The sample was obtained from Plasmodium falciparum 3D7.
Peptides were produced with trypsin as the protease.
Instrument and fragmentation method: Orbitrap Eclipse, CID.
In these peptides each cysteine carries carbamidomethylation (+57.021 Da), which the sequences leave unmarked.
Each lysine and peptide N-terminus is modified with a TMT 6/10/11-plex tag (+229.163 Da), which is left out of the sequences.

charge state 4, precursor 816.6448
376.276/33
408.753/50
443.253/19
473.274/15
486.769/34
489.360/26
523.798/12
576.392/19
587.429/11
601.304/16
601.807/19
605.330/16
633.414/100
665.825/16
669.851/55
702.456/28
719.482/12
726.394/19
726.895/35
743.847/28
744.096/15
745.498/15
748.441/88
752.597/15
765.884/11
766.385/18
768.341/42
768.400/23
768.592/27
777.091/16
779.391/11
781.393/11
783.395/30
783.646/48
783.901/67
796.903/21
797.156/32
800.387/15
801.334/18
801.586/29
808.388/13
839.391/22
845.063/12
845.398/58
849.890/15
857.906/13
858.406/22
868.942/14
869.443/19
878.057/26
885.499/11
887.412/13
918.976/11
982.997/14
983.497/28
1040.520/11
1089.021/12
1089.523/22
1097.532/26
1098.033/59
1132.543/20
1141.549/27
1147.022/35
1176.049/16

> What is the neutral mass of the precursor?
The value is 3262.550 Da, the product of (m/z − 1.00728) and 4.

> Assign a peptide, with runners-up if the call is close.
NKDETYEIDS(+79.97)TVENDSHDGSLK, highly likely, 90%; or NKDETYEIDST(+79.97)VENDSHDGSLK, less likely, 10%
Positional isomers that this scan does not fully resolve.

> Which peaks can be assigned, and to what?
376.276,y1
408.753,b3(2+)
443.253,y6(2+)
473.274,b4(2+)
486.769,y7(2+)
489.360,y2
523.798,b5(2+)
576.392,y3
601.304,y9(2+)
601.807,y9(2+) isotope
605.330,b6(2+)
633.414,y4
665.825,y10(2+)
669.851,b7(2+)
726.394,b8(2+)
748.441,y5
765.884,y12(2+)
766.385,y12(2+) isotope
783.901,b9(2+)
800.387,y13-H3PO4(2+)
857.906,y14-H3PO4(2+)
858.406,b10-H2O(2+)
868.942,b11-H3PO4(2+)
869.443,b11-H3PO4(2+) isotope
885.499,y6
982.997,b13-H3PO4(2+)
983.497,b13-H3PO4(2+) isotope
1097.532,b15-H3PO4(2+)
1098.033,b15-H3PO4(2+) isotope

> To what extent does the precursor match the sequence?
m/z (calc) = 816.6445; error = +0.4 ppm.

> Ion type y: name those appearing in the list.
y1, y2, y3, y4, y5, y6, y7, y9, y10 and y12.